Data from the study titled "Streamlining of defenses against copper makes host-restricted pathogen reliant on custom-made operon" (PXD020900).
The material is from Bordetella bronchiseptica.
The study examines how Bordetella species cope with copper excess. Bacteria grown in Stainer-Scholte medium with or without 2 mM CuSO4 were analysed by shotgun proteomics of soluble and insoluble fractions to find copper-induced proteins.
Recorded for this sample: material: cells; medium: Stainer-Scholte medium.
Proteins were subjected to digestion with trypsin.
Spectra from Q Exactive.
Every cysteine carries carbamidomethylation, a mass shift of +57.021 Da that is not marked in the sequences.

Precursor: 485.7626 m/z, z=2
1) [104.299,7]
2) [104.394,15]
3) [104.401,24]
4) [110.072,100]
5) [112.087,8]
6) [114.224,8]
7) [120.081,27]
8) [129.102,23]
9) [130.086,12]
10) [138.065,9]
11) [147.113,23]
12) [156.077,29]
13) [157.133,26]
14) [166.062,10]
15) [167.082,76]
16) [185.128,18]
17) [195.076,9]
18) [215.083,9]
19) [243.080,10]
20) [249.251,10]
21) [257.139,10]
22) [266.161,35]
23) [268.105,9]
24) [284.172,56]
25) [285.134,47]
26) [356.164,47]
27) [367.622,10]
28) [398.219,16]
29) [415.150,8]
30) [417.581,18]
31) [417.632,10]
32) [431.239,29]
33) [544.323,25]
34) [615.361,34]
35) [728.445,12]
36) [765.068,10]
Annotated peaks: [(147.113, "y1"), (284.172, "y2"), (431.239, "y3"), (544.323, "y4"), (615.361, "y5"), (728.445, "y6"), (243.080, "b2"), (356.164, "b3"), (129.102, "y1-18"), (130.086, "y1-17"), (266.161, "y2-18"), (215.083, "a2"), (157.133, "LA-28 internal"), (185.128, "LA internal"), (257.139, "FH-28 internal"), (285.134, "FH internal"), (398.219, "LFH internal"), (110.072, "imm. H"), (120.081, "imm. F")]
Assignment: (pyro)-QMLALFHK 99%
PTMs: cyclisation to pyroglutamate on the N-terminus; Molecular formula: C46H71N11O10S; Matched intensity: 68%; Bonds covered: 6 of 7; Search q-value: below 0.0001; Observed mass: 969.511 Da; Order not shown by the fragments: Q1-M2